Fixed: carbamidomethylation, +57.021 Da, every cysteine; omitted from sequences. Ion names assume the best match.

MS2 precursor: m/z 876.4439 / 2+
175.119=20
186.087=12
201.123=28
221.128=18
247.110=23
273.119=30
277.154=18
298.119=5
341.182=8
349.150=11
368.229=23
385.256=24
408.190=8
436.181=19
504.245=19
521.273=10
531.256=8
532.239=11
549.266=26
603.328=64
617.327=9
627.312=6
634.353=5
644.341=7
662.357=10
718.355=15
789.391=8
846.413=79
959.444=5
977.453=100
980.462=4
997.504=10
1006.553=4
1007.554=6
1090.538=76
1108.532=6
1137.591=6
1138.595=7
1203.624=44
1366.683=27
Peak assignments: 977.453 y9, 846.413 y8, 1090.538 y10, 603.328 y5, 1203.624 y11, 273.119 int(SGQ), 201.123 b2, 1366.683 y12, 549.266 b5, 385.256 y3, 368.229 y3-NH3, 175.119 y1, 436.181 int(SGQY), 277.154 int(YL), 718.355 y6, 186.087 int(GQ), 349.150 int(GQY), 532.239 b5-NH3, 521.273 a5, 531.256 b5-H2O, 789.391 y7, 644.341 b6-H2O, 959.444 y9-H2O
Putative peptide: ISGQYLIMGADSMPIR, 0.99
Formula: C76H126N20O23S2; Error: -0.8 ppm; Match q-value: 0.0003; Protein match: Complement C5 isoform X1 (c5, A0A1S3PRG9); Residues: 1628-1643; Protein's organism: Salmo salar; Observed mass: 1750.873 Da; Order taken from the database: I1-S2, G3-Q4, S12-M13, P14-I15

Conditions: The analysed material came from Salmo salar. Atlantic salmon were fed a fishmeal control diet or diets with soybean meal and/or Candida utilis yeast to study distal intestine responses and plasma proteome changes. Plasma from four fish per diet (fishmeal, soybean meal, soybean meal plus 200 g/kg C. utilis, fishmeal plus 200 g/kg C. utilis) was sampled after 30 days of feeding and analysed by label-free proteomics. The enzyme used for digestion was trypsin. For these measurements the instrument was Q Exactive.